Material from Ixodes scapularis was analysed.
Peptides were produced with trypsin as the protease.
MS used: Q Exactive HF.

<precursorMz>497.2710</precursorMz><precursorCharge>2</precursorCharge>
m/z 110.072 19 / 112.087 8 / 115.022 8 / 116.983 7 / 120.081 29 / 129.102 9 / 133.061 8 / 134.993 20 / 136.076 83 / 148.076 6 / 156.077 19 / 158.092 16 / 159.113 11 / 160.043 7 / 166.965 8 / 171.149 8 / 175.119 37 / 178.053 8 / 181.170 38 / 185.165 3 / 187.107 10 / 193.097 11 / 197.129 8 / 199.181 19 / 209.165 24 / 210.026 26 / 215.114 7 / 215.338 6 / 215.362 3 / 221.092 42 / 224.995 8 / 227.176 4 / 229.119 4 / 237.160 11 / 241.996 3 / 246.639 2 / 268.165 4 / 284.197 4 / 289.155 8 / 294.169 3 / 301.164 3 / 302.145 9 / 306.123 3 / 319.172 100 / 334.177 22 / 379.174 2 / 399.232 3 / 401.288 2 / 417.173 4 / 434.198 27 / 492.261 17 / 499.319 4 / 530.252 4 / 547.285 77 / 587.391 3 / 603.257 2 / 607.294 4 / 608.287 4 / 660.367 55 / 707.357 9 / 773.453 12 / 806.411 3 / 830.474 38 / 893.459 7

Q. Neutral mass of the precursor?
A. Taking the proton mass 1.00728 off the m/z and then multiplying by 2 gives 992.527 Da.

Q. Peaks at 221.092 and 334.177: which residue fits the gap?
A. That is a gap of 113.085, so it matches leucine or isoleucine (L/I) (residue mass 113.084).

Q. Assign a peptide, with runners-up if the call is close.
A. YGLILDSGR - 99%

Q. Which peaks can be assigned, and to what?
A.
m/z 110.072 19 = ? / 112.087 8 = immonium R-NH3 / 115.022 8 = ? / 116.983 7 = ? / 120.081 29 = ? / 129.102 9 = ? / 133.061 8 = ? / 134.993 20 = ? / 136.076 83 = immonium Y / 148.076 6 = ? / 156.077 19 = ? / 158.092 16 = y1-NH3+ / 159.113 11 = ? / 160.043 7 = ? / 166.965 8 = ? / 171.149 8 = ? / 175.119 37 = y1+ / 178.053 8 = ? / 181.170 38 = ? / 185.165 3 = ? / 187.107 10 = ? / 193.097 11 = a2+ / 197.129 8 = ? / 199.181 19 = internal LI-CO / 209.165 24 = ? / 210.026 26 = ? / 215.114 7 = y2-NH3+ / 215.338 6 = ? / 215.362 3 = ? / 221.092 42 = b2+ / 224.995 8 = ? / 227.176 4 = internal LI / 229.119 4 = internal LD / 237.160 11 = ? / 241.996 3 = ? / 246.639 2 = ? / 268.165 4 = ? / 284.197 4 = internal GLI / 289.155 8 = ? / 294.169 3 = ? / 301.164 3 = y3-H2O+ / 302.145 9 = y3-NH3+ / 306.123 3 = ? / 319.172 100 = y3+ / 334.177 22 = b3+ / 379.174 2 = ? / 399.232 3 = ? / 401.288 2 = ? / 417.173 4 = y4-NH3+ / 434.198 27 = y4+ / 492.261 17 = ? / 499.319 4 = ? / 530.252 4 = y5-NH3+ / 547.285 77 = y5+ / 587.391 3 = ? / 603.257 2 = ? / 607.294 4 = ? / 608.287 4 = ? / 660.367 55 = y6+ / 707.357 9 = ? / 773.453 12 = y7+ / 806.411 3 = ? / 830.474 38 = y8+ / 893.459 7 = ?